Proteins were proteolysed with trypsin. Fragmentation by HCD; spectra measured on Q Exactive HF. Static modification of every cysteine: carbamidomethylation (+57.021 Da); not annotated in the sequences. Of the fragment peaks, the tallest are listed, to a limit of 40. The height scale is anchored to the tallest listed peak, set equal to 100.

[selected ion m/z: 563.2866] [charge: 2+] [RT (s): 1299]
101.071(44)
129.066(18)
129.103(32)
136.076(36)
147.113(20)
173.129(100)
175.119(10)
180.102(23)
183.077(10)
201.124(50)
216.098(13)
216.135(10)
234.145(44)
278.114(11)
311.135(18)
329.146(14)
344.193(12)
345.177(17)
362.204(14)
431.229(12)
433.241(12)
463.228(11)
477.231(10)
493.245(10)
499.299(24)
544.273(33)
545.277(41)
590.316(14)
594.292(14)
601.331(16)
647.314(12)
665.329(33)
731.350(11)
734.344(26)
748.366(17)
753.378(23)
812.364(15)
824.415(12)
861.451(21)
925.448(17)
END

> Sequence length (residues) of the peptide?
10 residues in total.

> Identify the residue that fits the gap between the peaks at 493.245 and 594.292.
The step is 101.047; threonine (T) has residue mass 101.048 and matches it.

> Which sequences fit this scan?
TVLM(+15.99)ATAQM(+15.99)K
Match confidence: 0.99

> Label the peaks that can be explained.
147.113 y1
493.245 y4
594.292 y5
665.329 y6
812.364 y7
925.448 y8
463.228 y8^2+
201.124 b2
129.103 y1-H2O
601.331 y6-CH4SO
647.314 y6-H2O
748.366 y7-CH4SO
861.451 y8-CH4SO
431.229 y8-CH4SO^2+
173.129 a2
101.071 imm Q